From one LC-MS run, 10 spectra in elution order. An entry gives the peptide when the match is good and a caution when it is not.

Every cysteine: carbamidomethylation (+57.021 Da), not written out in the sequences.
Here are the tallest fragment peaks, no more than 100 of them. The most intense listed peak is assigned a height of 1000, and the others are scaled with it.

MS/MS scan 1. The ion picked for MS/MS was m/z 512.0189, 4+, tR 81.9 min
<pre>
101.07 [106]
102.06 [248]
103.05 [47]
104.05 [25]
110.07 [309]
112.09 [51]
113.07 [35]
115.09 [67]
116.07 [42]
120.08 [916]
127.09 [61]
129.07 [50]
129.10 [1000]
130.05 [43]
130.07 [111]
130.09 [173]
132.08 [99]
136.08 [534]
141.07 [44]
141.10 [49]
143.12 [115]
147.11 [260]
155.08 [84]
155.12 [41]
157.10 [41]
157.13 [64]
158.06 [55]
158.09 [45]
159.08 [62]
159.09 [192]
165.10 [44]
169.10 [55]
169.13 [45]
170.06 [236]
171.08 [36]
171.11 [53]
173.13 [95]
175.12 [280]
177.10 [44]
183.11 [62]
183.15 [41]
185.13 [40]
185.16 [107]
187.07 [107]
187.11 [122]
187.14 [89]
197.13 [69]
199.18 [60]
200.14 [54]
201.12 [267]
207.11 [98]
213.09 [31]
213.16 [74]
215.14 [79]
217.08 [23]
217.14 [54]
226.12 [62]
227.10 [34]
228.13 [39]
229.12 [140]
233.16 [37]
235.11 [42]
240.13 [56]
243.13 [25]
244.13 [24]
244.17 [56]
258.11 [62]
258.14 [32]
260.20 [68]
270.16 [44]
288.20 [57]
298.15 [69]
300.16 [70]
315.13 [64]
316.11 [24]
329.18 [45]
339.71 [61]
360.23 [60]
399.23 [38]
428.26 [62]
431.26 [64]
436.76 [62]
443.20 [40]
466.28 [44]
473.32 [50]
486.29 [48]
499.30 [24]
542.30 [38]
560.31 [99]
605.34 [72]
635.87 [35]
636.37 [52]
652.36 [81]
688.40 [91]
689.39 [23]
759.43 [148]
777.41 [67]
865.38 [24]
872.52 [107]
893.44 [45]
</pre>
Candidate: WKDTDEADLVLAKEANVK 99%
Modified residues: none
Formula: C90H145N23O31
Calculated mass: 2044.0477 Da
Source protein: Chromobox protein homolog 5 (CBX5, P45973)
Interpreted peaks:
y1-H2O 129.10
y1 147.11
imm E 102.06
imm W 159.09
y1-NH3 130.09
y7 759.43
y8 872.52
y5 560.31
y6 688.40
b2-NH3 298.15
b5-NH3²⁺ 315.13
y4 431.26
y8-NH3²⁺ 428.26
y8²⁺ 436.76
y12²⁺+i 636.37
y9²⁺ 486.29
b2²⁺ 158.09
y5-H2O 542.30
y12²⁺ 635.87

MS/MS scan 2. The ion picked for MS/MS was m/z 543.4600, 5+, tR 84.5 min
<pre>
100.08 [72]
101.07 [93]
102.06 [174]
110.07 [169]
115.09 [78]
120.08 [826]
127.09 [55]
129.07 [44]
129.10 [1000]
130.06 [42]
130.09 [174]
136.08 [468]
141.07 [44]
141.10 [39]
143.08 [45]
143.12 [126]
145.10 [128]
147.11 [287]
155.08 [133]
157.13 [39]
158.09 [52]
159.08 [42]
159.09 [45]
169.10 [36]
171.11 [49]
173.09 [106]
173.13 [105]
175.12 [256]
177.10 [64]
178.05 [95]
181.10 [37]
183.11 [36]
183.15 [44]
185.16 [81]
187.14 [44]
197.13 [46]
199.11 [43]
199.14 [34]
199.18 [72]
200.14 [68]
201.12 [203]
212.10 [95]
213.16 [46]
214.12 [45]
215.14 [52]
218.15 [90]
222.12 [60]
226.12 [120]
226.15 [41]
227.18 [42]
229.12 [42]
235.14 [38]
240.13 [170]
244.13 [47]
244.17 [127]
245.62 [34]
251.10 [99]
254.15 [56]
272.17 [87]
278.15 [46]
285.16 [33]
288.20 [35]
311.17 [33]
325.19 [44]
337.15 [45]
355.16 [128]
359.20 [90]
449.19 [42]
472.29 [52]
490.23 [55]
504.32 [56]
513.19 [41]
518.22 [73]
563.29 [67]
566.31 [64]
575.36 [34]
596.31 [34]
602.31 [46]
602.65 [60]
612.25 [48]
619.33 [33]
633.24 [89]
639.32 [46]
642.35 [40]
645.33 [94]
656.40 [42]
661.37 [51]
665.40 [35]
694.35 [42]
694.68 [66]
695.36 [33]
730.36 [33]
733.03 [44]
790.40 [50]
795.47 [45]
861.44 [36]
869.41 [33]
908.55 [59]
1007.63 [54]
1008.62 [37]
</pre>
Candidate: [-17.0265]-QKDYDFEERMKELREEEEKAK 90%
Modified residues: cyclisation to pyroglutamate on the N-terminus
Formula: C116H181N31O42S
Calculated mass: 2712.2701 Da
Source protein: Zinc finger matrin-type protein 2 (ZMAT2, Q96NC0)
Interpreted peaks:
y1-H2O 129.10
imm F 120.08
imm Y 136.08
y1 147.11
y2-NH3 201.12
imm E 102.06
y1-NH3 130.09
b2 240.13
b3 355.16
b4-NH3²⁺ 251.10
y15³⁺ 645.33
imm Q 101.07
y2 218.15
b5 633.24
b4 518.22
y2-H2O 200.14
y16³⁺+i 694.68
y9²⁺ 566.31
y14³⁺+i 602.65
b2-H2O 222.12
a4 490.23
y14³⁺ 602.31
b3-H2O 337.15
y16³⁺ 694.35

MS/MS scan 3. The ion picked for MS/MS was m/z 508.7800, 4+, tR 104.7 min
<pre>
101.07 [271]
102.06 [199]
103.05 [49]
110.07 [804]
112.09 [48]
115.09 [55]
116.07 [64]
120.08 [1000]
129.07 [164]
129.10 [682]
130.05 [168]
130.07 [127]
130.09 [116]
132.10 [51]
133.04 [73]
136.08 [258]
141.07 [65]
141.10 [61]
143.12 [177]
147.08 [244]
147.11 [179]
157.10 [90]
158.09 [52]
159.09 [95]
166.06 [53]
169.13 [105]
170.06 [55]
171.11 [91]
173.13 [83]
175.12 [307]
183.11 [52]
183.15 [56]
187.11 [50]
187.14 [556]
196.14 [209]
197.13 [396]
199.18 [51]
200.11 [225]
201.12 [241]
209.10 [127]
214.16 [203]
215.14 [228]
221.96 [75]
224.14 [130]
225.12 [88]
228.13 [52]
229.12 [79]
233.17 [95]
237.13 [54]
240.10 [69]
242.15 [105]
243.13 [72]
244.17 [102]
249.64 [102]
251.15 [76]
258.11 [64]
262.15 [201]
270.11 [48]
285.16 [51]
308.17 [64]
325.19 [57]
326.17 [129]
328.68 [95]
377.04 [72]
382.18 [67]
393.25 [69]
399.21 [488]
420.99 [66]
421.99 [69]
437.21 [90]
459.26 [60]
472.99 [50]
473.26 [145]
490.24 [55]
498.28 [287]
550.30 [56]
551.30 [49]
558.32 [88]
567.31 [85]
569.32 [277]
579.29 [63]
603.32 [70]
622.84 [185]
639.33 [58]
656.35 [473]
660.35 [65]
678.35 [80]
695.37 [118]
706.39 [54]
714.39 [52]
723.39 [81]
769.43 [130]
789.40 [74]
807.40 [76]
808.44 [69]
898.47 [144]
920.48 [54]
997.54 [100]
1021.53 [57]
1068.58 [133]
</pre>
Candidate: QLTLEQLHAVEISAVHSR selected as M+1 90%
Modified residues: none
Formula: C88H147N27O28
Calculated mass: 2030.0909 Da
Source protein: Tudor-interacting repair regulator protein (NUDT16L1, Q9BRJ7)
Interpreted peaks:
imm H 110.07
internal-LT-CO 187.14
y3 399.21
y6 656.35
internal-LT-H2O 197.13
y1 175.12
y4 498.28
y5 569.32
a1 101.07
internal-IS 201.12
internal-LT 215.14
y3²⁺ 200.11
a2 214.16
y2 262.15
imm E 102.06
b11-H2O²⁺ 622.84
internal-AV-CO 143.12
b8-H2O²⁺ 473.26
y8 898.47
y10 1068.58
b2-H2O 224.14
y7 769.43
b3-NH3 326.17
internal-HA 209.10
b6-H2O 695.37
b2 242.15
y4²⁺ 249.64
y9 997.54
y6²⁺ 328.68
internal-AV 171.11
internal-HAVE 437.21
b2-NH3 225.12
b10-H2O²⁺ 558.32
b10²⁺ 567.31
internal-IS-CO 173.13
b13-NH3²⁺ 723.39
internal-VE 229.12
internal-LH 251.15
internal-LE 243.13
y11²⁺ 603.32
internal-EQ-H2O 240.10
b15-NH3²⁺ 808.44
y3-NH3 382.18
internal-HAV 308.17
internal-EQ 258.11
y6-NH3 639.33
b3-H2O 325.19
internal-VH 237.13
b17-NH3²⁺ 920.48
y1-NH3 158.09
internal-IS-H2O 183.11
y5²⁺ 285.16
imm R-NH3 112.09

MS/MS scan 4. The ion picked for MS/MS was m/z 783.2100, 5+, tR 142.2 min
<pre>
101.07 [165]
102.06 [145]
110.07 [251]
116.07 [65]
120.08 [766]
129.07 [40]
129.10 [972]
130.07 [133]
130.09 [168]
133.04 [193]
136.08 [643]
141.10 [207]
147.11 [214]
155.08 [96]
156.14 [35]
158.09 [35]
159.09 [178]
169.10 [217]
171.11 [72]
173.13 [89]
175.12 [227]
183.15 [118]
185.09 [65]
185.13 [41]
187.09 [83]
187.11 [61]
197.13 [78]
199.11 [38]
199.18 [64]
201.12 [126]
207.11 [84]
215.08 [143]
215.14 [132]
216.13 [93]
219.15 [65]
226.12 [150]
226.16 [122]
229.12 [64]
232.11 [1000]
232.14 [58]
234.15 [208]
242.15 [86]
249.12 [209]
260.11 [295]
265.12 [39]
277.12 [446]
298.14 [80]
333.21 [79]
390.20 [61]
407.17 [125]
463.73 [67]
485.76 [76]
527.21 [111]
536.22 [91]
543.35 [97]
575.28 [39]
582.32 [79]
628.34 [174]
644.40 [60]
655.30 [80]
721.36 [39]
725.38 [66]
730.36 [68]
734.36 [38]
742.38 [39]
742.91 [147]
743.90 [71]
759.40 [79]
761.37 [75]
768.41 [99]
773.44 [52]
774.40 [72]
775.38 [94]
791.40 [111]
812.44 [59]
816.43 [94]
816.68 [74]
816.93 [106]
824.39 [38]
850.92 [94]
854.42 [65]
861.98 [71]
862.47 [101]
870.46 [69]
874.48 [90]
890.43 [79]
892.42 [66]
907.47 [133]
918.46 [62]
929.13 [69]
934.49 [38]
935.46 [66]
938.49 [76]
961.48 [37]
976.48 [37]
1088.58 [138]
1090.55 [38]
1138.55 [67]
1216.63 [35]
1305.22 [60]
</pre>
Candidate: CVFELPAENDKPHDVEINKIISTTASKTETPIVSK selected as M+1 85%; something else 15%
Modified residues: only the fixed ones
Formula: C171H280N44O58S
Calculated mass: 3910.0034 Da
Source protein: Vesicle-associated membrane protein-associated protein B/C (VAPB, O95292)
Interpreted peaks:
a2 232.11
y1-H2O 129.10
imm F 120.08
b2 260.11
imm H 110.07
y1 147.11
y2 234.15
a1 133.04
y1-NH3 130.09
imm E 102.06
y4-NH3²⁺ 215.14
b3 407.17
internal-PAEND 527.21
y5 543.35
y2-H2O 216.13
b4 536.22
y8 874.48
internal-PAE 298.14
internal-PAENDK 655.30
y3 333.21
internal-FEL 390.20
y6 644.40
y7 773.44

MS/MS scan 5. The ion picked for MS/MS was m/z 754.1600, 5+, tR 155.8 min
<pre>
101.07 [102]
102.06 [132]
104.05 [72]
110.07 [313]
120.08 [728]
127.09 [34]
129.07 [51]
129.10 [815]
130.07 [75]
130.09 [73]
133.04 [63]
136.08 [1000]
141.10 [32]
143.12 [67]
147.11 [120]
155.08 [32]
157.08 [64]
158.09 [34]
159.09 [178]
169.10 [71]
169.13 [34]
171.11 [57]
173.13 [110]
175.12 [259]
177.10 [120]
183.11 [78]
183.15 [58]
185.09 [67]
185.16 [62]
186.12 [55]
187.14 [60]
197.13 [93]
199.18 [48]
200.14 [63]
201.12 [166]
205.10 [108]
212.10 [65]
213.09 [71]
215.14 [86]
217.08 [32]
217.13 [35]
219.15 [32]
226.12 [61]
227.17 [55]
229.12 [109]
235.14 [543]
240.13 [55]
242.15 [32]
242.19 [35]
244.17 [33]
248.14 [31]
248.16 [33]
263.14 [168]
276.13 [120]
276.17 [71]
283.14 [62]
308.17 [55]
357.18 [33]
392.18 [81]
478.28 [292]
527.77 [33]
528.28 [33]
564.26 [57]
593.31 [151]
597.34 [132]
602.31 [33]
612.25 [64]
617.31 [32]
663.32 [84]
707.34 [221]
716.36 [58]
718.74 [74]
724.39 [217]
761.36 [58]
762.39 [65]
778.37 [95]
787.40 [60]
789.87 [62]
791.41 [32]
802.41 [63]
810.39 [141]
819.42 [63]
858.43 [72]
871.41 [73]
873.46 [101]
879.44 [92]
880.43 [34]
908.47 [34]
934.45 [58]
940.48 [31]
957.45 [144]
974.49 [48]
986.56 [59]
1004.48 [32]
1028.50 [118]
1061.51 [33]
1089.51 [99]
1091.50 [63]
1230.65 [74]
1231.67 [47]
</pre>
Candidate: YVEVFKSNNVEMDWVLKHTGPN[+0.9840]SPDTANDGFVR 40%; YVEVFKSNN[+0.9840]VEMDWVLKHTGPNSPDTANDGFVR 25%; YVEVFKSN[+0.9840]NVEMDWVLKHTGPNSPDTANDGFVR 20%; something else 15%
Source protein: Heterogeneous nuclear ribonucleoprotein H (HNRNPH1, P31943)
Interpreted peaks (first sequence):
imm Y 136.08
imm F 120.08
a2 235.14
imm H 110.07
y4 478.28
y1 175.12
y6 707.34
imm W 159.09
b2 263.14
internal-VE-CO 201.12
y5 593.31
imm E 102.06
internal-GF-CO 177.10
internal-VE 229.12
internal-GF 205.10
y7 778.37
y8 879.44
b3 392.18
b14²⁺ 871.41
imm M 104.05
internal-FK 276.17
internal-PN[+0.9840] 213.09
internal-SP 185.09
y10 1091.50
y7-NH3 761.36
internal-LK 242.19
y1-NH3 158.09
internal-GP-CO 127.09
internal-DT 217.08
internal-GP 155.08

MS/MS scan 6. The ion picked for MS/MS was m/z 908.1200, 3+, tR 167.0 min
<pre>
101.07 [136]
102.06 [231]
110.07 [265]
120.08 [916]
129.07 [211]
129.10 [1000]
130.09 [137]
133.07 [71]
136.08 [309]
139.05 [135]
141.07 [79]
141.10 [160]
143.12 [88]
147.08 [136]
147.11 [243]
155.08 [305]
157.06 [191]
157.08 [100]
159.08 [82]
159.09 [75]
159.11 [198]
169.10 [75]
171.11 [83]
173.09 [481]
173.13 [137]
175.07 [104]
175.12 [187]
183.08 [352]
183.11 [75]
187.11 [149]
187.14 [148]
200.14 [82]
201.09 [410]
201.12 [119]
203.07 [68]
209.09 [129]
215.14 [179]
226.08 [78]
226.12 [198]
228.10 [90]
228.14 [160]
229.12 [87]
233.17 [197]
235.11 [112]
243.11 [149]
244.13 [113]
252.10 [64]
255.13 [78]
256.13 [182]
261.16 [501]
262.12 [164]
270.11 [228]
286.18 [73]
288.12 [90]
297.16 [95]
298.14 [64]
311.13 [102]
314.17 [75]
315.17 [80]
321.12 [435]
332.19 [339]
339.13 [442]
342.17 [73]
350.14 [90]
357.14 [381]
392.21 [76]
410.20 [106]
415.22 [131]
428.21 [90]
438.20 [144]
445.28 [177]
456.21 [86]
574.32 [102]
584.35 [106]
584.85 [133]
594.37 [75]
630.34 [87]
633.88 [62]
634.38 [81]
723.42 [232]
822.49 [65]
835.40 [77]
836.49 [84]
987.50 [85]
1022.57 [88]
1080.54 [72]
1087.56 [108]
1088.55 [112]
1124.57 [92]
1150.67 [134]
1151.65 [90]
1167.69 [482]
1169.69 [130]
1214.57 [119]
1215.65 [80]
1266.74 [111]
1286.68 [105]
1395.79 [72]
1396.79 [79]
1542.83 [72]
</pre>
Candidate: EASSVSDFNQNFEVPNRIIEIANK selected as M+1 90%
Modified residues: none
Formula: C118H185N33O41
Calculated mass: 2720.3406 Da
Source protein: Myeloid cell nuclear differentiation antigen (MNDA, P41218)
Interpreted peaks:
y1-H2O 129.10
imm F 120.08
y2 261.16
y10 1167.69
a2 173.09
b2 201.09
b4-H2O 357.14
b2-H2O 183.08
y3 332.19
y1 147.11
internal-PNRIIE 723.42
a1 102.06
b3-H2O 270.11
y4 445.28
y1-NH3 130.09
imm Q 101.07
y10-NH3 1150.67
y10²⁺+i 584.85
y2-NH3 244.13
y11 1266.74
y10²⁺ 584.35
y5 574.32
y19²⁺ 1124.57
internal-EIAN 428.21
b3 288.12
internal-SDF 350.14
b5-H2O 456.21
y11²⁺+i 634.38
y3-NH3 315.17
y12+i 1396.79
internal-EIA 314.17
internal-PNRII 594.37
y12 1395.79
y11²⁺ 633.88

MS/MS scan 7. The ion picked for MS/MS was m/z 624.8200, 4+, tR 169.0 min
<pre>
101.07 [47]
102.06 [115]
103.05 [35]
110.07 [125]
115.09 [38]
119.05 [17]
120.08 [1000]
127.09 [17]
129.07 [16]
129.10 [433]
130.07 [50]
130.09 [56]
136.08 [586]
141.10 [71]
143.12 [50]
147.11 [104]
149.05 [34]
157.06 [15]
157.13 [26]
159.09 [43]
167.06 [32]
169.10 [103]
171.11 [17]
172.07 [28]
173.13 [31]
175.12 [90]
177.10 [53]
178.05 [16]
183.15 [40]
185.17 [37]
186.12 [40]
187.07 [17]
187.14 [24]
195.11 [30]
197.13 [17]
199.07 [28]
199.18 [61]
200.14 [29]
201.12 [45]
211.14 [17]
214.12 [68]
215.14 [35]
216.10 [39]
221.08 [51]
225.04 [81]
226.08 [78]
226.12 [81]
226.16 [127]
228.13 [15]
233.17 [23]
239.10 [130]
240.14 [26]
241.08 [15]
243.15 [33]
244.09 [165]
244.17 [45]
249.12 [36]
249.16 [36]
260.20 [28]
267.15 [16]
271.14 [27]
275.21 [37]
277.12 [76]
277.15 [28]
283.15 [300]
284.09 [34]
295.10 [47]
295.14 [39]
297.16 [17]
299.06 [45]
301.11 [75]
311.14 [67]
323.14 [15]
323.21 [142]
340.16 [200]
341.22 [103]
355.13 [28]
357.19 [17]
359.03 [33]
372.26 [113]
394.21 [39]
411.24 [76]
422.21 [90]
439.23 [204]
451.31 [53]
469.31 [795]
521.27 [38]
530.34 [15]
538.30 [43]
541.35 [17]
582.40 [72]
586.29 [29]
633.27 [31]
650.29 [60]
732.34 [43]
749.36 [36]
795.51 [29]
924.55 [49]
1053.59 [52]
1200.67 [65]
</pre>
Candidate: YFPAGNVVNEGFFEENVLPPKK selected as M+1 80%; YFPAGNVVN[+0.9840]EGFFEENVLPPKK 5%
Source protein: Golgi-associated plant pathogenesis-related protein 1 (GLIPR2, Q9H4G4)
Interpreted peaks (first sequence):
imm F 120.08
y4 469.31
imm Y 136.08
y1-H2O 129.10
a2 283.15
internal-PAGNV 439.23
internal-PAGN 340.16
internal-NE 244.09
internal-PPK 323.21
internal-PK 226.16
imm E 102.06
y3 372.26
y1 147.11
internal-PA 169.10
internal-PAG 226.12
internal-NE-H2O 226.08
internal-FE 277.12
internal-NEG 301.11
y5 582.40
internal-PA-CO 141.10
internal-NV 214.12
b2 311.14
y10 1200.67
b6 650.29
y1-NH3 130.09
y9 1053.59
y8 924.55
internal-AG-CO 101.07
internal-PAGNVV 538.30
b7-NH3 732.34
internal-LP-CO 183.15
internal-NV-CO 186.12
internal-FF 295.14
internal-NE-CO 216.10
y2 275.21
b7 749.36
internal-FE-CO 249.12
b6-NH3 633.27
internal-PP 195.11
y7 795.51
internal-GN 172.07
internal-GNV 271.14
internal-EG 187.07
internal-LP 211.14
internal-AG 129.07
internal-FF-CO 267.15

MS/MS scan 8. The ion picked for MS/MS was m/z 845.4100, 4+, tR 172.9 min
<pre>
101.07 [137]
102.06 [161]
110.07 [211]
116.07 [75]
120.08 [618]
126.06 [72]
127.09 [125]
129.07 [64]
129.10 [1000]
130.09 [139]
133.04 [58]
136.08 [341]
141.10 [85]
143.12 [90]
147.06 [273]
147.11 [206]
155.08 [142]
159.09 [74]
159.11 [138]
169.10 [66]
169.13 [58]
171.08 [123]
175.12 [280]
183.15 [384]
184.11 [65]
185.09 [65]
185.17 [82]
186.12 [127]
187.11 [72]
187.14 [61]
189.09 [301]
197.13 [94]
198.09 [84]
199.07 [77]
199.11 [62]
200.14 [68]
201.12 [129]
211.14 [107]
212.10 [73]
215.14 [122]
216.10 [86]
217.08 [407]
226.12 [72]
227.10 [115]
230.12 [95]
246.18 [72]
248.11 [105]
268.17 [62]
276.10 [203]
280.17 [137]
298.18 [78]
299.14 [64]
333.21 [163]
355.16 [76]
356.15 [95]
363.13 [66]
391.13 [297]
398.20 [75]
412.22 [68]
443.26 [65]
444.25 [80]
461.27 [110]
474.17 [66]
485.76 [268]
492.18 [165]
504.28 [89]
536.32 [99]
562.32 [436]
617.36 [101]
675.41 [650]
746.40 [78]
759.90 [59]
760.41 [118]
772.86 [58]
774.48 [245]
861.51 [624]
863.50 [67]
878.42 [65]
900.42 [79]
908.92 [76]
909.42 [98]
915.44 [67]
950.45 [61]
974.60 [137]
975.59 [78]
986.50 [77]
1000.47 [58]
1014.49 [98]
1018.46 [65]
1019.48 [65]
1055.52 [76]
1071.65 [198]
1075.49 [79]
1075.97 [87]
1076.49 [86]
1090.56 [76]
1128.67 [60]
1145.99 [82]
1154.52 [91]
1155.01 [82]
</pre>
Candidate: [+43.0058]-SEMTPEELQKREEEEFNTGPLSVLTQSVK 90%
Modified residues: carbamylation on the N-terminus
Formula: C143H232N38O54S
Calculated mass: 3377.6297 Da
Source protein: Small nuclear ribonucleoprotein Sm D2 (SNRPD2, P62316)
Interpreted peaks:
y1-H2O 129.10
y6 675.41
y8 861.51
imm F 120.08
y5 562.32
b3 391.13
y7 774.48
y1 147.11
y10 1071.65
b4 492.18
y3 333.21
imm E 102.06
y1-NH3 130.09
internal-PLS-H2O 280.17
imm Q 101.07
y9 974.60
y4 461.27
y10²⁺ 536.32
internal-PEE 356.15
b19²⁺ 1154.52
b19-NH3²⁺ 1145.99
y4-NH3 444.25
b17²⁺ 1075.49
internal-PLS 298.18
y2 246.18
b4-H2O 474.17
a3 363.13
y4-H2O 443.26
b16²⁺ 1018.46
internal-GPL 268.17
y11 1128.67

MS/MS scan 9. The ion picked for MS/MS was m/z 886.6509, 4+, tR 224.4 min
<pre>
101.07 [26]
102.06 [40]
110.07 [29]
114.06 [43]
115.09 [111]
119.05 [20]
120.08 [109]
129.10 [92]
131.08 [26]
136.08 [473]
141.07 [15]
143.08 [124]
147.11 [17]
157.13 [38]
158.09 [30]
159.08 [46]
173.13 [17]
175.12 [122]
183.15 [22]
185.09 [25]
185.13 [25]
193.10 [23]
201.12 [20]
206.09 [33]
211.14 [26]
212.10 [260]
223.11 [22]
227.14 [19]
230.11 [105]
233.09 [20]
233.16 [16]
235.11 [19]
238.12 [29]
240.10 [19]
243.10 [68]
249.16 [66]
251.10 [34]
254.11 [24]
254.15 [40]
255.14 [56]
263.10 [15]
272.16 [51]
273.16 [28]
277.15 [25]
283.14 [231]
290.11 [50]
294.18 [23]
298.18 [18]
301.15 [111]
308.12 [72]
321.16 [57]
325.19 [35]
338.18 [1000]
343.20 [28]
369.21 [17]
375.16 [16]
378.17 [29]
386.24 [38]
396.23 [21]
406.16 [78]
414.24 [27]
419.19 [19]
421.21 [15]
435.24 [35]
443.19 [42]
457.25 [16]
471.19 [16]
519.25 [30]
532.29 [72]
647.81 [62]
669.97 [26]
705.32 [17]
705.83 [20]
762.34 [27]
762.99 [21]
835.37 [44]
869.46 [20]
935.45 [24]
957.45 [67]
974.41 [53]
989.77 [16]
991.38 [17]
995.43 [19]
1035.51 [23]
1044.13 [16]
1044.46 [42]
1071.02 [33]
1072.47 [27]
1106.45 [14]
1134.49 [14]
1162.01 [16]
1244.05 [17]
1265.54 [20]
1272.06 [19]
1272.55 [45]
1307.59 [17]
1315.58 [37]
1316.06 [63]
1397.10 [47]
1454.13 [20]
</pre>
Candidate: AASAIYSGYIFDYDYYRDDFYDRLFDYR 90%
Modified residues: none
Formula: C167H219N37O50
Calculated mass: 3542.5732 Da
Source protein: RNA-binding protein Raly (RALY, Q9UKM9)
Interpreted peaks:
y2 338.18
imm Y 136.08
b3-H2O 212.10
b4-H2O 283.14
b2 143.08
y1 175.12
a2 115.09
b4 301.15
imm F 120.08
b3 230.11
internal-DRLF 532.29
internal-YSG 308.12
internal-IY-CO 249.16
y9²⁺ 647.81
y2-NH3 321.16
internal-SAI 272.16
internal-YSG-H2O 290.11
internal-AS 159.08
internal-SAI-H2O 254.15
internal-AI-CO 157.13
a5 386.24
y6²⁺ 435.24
internal-YS 251.10
y1-NH3 158.09
internal-ASAI 343.20
a4 273.16
y16³⁺ 762.34
b5 414.24
internal-AS-CO 131.08
internal-AI 185.13
internal-IY 277.15
internal-YS-CO 223.11
b5-H2O 396.23
y10²⁺+i 705.83
y6 869.46
y18-NH3²⁺ 1265.54
internal-YS-H2O 233.09
y14-NH3²⁺ 995.43
internal-FD-CO 235.11
y10²⁺ 705.32
internal-YSGY 471.19
y22³⁺ 989.77
y23³⁺ 1044.13
internal-IYSG 421.21
internal-FD 263.10
internal-AS-H2O 141.07

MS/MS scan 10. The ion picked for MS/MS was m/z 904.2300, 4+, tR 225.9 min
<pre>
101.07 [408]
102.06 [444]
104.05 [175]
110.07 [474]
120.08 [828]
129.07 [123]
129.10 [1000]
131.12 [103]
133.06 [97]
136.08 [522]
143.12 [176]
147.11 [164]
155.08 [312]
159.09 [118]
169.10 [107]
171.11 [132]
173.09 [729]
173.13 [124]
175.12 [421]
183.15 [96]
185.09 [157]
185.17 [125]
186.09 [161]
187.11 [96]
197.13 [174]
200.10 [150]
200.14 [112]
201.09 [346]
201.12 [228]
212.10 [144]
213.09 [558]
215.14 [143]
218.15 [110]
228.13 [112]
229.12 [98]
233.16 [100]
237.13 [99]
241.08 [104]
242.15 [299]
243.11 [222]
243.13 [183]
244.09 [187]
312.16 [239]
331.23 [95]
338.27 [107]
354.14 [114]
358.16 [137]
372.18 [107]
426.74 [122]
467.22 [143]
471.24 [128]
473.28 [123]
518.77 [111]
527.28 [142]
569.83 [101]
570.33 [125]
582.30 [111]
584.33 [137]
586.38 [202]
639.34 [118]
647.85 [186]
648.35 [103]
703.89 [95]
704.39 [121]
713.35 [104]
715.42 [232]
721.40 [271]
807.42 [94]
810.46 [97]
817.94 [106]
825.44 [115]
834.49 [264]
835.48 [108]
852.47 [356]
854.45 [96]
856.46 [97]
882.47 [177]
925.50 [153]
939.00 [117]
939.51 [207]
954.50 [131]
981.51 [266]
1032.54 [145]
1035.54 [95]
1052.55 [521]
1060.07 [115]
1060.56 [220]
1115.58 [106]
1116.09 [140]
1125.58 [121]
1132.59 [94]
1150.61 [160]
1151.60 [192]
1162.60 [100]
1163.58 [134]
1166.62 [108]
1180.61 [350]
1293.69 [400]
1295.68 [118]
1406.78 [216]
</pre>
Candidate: AEPDVKKLEDQLQGGQLEEVILQAEHELNLAR selected as M+1 90%
Modified residues: none
Formula: C156H258N44O54
Calculated mass: 3611.8795 Da
Source protein: NADH dehydrogenase [ubiquinone] 1 alpha subcomplex subunit 5 (NDUFA5, Q16718)
Interpreted peaks:
a2 173.09
y9 1052.55
imm H 110.07
imm E 102.06
y1 175.12
imm Q 101.07
y11 1293.69
y7 852.47
y10 1180.61
b2 201.09
y8 981.51
b6-NH3²⁺ 312.16
y6 715.42
internal-QGG 243.11
y19²⁺+i 1060.56
y12 1406.78
y16²⁺+i 939.51
y5 586.38
b21-H2O²⁺ 1151.60
y15²⁺ 882.47
b17²⁺ 925.50
internal-LED 358.16
y10-NH3 1163.58
internal-LEEV 471.24
y4 473.28
y7²⁺ 426.74
b10 1125.58
y12²⁺+i 704.39
y16²⁺ 939.00
y19²⁺ 1060.07
y10-NH3²⁺ 582.30
internal-LEE 372.18
y14²⁺ 817.94
y20-NH3²⁺ 1115.58
y10-H2O 1162.60
b23³⁺ 854.45
y12²⁺ 703.89
y9-NH3 1035.54

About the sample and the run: In terms of species, the sample is from Homo sapiens. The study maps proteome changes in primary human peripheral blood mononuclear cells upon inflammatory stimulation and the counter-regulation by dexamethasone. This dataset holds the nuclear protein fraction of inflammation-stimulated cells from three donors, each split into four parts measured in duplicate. Proteins were proteolysed with trypsin. The fragments were produced by HCD.